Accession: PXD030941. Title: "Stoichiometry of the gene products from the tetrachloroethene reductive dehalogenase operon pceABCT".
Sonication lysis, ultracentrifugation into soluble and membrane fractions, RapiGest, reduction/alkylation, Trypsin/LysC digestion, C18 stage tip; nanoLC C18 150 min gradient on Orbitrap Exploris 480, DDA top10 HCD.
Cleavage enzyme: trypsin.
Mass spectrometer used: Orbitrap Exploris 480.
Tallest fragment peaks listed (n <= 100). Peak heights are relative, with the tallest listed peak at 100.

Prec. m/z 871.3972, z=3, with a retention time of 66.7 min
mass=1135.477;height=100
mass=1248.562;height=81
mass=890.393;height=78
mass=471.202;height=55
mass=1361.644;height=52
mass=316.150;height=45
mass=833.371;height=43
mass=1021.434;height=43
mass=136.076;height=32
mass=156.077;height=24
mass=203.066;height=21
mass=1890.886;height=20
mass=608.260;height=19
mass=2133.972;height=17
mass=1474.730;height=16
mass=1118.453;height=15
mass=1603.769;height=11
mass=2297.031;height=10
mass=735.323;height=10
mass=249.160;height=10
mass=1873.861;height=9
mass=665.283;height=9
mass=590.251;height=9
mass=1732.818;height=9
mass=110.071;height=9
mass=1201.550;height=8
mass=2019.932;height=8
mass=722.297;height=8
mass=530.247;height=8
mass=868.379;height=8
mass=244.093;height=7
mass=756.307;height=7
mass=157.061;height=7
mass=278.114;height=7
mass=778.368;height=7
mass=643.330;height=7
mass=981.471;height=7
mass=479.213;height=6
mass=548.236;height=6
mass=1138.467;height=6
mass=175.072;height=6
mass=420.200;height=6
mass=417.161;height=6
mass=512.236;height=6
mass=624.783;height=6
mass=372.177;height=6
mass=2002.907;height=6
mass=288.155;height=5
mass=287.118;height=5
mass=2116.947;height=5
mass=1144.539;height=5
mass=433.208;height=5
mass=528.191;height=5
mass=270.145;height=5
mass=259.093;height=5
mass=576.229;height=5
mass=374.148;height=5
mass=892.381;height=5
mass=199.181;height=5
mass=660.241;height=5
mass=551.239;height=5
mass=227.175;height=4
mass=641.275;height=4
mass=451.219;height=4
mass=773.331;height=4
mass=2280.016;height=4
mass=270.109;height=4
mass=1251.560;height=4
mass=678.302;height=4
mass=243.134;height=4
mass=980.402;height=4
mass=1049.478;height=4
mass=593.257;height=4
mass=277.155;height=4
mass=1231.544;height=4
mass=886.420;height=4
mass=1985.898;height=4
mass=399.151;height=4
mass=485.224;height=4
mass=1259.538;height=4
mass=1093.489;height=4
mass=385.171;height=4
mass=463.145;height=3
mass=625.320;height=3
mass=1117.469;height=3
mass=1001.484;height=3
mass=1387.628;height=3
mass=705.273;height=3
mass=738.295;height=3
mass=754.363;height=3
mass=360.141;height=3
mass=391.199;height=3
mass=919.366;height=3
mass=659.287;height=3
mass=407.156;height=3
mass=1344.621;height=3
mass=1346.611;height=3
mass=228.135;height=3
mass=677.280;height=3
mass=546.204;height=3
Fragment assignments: [(156.077, "y1"), (287.118, "y2"), (374.148, "y3"), (471.202, "y4"), (608.260, "y5"), (833.371, "y7"), (890.393, "y8"), (1021.434, "y9"), (1135.477, "y10"), (1248.562, "y11"), (624.783, "y11²⁺"), (1361.644, "y12"), (1474.730, "y13"), (1603.769, "y14"), (1732.818, "y15"), (1890.886, "y17"), (2019.932, "y18"), (2133.972, "y19"), (2297.031, "y20"), (203.066, "b2"), (316.150, "b3"), (479.213, "b4"), (593.257, "b5"), (722.297, "b6"), (590.251, "y5-H2O"), (1117.469, "y10-H2O"), (1118.453, "y10-NH3"), (1231.544, "y11-NH3"), (1344.621, "y12-NH3"), (1873.861, "y17-NH3"), (2002.907, "y18-NH3"), (2116.947, "y19-NH3"), (2280.016, "y20-NH3"), (576.229, "b5-NH3"), (705.273, "b6-NH3"), (1346.611, "b12-H2O"), (175.072, "a2"), (288.155, "a3"), (451.219, "a4"), (199.181, "internal LL-CO"), (227.175, "internal LL"), (228.135, "internal LN"), (243.134, "internal EL"), (244.093, "internal NE"), (249.160, "internal LY-CO"), (259.093, "internal EE"), (277.155, "internal LY"), (278.114, "internal YN"), (360.141, "internal TEE"), (372.177, "internal EEL"), (391.199, "internal LYN"), (407.156, "internal YNE"), (417.161, "internal EGTE"), (420.200, "internal GPQH"), (678.302, "internal PQHPSM"), (110.071, "H immonium"), (136.076, "Y immonium")]
Ranking:
1. SDLYNEGTEELLLNMGPQHPSMH (0.99)
Modifications: none; Formula: C111H170N30O39S2; Precursor error: +0.6 ppm; Matched intensity: 81%; Backbone bonds with an ion: 19 of 22; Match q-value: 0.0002; Peptide ends: one end was not made by the enzyme; Order not shown by the fragments: S1-D2, G7-T8, P17-Q18